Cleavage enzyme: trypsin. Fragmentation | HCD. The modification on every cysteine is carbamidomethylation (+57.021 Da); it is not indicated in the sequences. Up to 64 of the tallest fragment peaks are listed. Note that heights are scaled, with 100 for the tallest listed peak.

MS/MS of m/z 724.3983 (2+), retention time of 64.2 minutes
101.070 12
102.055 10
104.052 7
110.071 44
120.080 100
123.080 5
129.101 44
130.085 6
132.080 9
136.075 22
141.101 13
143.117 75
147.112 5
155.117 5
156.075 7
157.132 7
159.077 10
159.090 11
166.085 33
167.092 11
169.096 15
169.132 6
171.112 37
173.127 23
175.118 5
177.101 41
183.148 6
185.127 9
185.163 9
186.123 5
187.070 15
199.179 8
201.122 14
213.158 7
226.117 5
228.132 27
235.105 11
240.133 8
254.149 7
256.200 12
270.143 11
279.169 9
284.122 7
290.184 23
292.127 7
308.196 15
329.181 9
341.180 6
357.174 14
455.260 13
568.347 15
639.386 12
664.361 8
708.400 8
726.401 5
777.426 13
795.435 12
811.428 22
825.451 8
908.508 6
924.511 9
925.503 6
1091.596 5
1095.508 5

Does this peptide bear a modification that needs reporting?
No, none to report.

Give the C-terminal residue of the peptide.
It is phenylalanine (F).

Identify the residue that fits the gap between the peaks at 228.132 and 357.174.
The gap amounts to 129.042; the matching residue is glutamate (E) at residue mass 129.043.

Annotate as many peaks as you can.
y(1) +F 166.085
y(2) +I 279.169
y(10) 1091.596
b(2) +AV 171.112
b(3) +G 228.132
b(4) +E 357.174
b(7) +PPL 664.361
b(8) +F 811.428
b(9) +L 924.511
a(2) 143.117
a(4) 329.181
internal GEP 284.122
internal PPL 308.196
internal PPLF 455.260
internal PPLFL 568.347
internal PPLFLA 639.386
Imm-E 102.055
Imm-F 120.080
b(9) isotope 925.503

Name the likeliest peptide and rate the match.
1. AVGEPPLFLASSIF - 0.99

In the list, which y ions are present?
y1, y2 and y10.

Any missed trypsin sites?
None.